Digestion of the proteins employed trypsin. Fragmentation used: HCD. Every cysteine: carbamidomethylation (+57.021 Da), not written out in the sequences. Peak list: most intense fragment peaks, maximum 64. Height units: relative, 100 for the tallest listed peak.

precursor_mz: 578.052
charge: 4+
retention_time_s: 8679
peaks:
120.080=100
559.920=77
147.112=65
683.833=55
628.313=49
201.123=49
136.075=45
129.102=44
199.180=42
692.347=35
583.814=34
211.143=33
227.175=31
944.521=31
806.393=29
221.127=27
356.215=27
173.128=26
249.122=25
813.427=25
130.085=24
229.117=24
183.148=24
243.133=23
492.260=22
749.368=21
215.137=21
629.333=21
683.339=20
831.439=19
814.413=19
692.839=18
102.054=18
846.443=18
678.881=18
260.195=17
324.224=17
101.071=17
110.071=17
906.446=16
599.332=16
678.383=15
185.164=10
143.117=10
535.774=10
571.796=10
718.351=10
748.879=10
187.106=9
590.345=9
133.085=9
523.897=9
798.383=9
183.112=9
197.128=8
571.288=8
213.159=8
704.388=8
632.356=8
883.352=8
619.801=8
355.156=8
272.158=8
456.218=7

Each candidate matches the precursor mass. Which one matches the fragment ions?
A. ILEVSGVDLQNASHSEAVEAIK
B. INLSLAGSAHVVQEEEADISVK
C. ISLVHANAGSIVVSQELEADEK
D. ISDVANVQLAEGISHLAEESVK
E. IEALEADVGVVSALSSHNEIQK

Candidate A: ILEVSGVDLQNASHSEAVEAIK.

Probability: 0.99
Peaks accounted for: y1 = 147.112, y2 = 260.195, y8 = 846.443, y9 2+ = 492.260, y10 2+ = 535.774, y11 2+ = 571.288, y12 2+ = 628.313, y13 2+ = 692.347, y14 2+ = 748.879, y15 2+ = 806.393, b2 = 227.175, b3 = 356.215, b6 = 599.332, b8 = 813.427, y1-H2O = 129.102, y1-NH3 = 130.085, y12-NH3 2+ = 619.801, y13-H2O 2+ = 683.339, y13-NH3 2+ = 683.833, a2 = 199.180, imm. Q = 101.071, imm. E = 102.054, imm. H = 110.071